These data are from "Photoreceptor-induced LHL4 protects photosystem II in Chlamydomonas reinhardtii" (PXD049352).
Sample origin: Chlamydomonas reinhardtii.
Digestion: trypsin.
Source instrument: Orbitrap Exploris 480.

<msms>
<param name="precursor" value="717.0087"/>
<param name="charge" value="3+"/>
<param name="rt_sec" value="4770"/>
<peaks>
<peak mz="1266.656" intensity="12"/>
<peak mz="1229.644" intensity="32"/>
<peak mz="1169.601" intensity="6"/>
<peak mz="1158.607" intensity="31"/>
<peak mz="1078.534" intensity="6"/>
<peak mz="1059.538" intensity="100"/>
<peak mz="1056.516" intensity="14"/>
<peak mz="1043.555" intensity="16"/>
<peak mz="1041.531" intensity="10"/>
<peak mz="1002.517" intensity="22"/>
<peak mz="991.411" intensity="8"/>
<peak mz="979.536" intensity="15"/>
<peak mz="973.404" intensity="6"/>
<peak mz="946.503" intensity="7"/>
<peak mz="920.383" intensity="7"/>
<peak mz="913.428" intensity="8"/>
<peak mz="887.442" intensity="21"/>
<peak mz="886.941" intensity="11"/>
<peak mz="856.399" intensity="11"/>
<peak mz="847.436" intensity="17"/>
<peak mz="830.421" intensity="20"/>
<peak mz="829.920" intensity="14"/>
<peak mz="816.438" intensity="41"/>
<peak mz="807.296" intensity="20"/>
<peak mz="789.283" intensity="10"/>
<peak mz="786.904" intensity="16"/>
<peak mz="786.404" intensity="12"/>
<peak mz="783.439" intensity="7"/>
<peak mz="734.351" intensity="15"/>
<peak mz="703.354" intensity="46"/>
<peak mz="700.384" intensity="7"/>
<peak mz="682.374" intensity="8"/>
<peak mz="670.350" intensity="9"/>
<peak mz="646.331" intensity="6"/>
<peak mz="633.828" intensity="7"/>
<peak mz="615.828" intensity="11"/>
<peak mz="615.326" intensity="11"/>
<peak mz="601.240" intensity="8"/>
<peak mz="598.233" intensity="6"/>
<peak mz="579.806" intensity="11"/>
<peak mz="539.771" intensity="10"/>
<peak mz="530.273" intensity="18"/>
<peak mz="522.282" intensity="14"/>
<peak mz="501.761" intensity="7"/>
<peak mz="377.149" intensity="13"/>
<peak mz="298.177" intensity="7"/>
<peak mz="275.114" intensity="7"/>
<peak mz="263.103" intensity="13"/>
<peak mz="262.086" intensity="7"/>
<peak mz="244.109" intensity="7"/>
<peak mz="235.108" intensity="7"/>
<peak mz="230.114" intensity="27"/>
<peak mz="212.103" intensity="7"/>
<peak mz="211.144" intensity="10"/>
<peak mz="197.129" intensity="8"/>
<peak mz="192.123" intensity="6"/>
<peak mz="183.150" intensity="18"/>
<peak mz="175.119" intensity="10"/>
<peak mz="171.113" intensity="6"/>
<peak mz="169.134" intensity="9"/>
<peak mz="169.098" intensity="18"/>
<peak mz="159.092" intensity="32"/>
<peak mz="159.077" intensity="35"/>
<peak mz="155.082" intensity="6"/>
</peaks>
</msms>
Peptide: TGAM(ox)NSGDGIAVGWLGH(cam)ASFK, low, 55%; or TGAM(ox)NSGDGIAVGWLGHASFK(cam), very low, 15%; or another sequence or form, very low, 30%
Localization is not certain.
Ion assignments, taking the likeliest candidate: 646.331 (y5), 703.354 (y6), 816.438 (y7), 1002.517 (y8), 501.761 (y8++), 1059.538 (y9), 530.273 (y9++), 1158.607 (y10), 579.806 (y10++), 1229.644 (y11), 615.326 (y11++), 700.384 (y13++), 786.404 (y15++), 829.920 (y16++), 886.941 (y17++), 159.077 (b2), 230.114 (b3), 377.149 (b4), 807.296 (b9), 920.383 (b10), 991.411 (b11), 1041.531 (y9-H2O), 212.103 (b3-H2O), 789.283 (b9-H2O), 973.404 (b11-H2O), 171.113 (int GI), 235.108 (int SF), 244.109 (int GW), 262.086 (int M(ox)N), 159.092 (imm. W), 615.828 (y11++ isotope), 786.904 (y15++ isotope), 830.421 (y16++ isotope), 887.442 (y17++ isotope)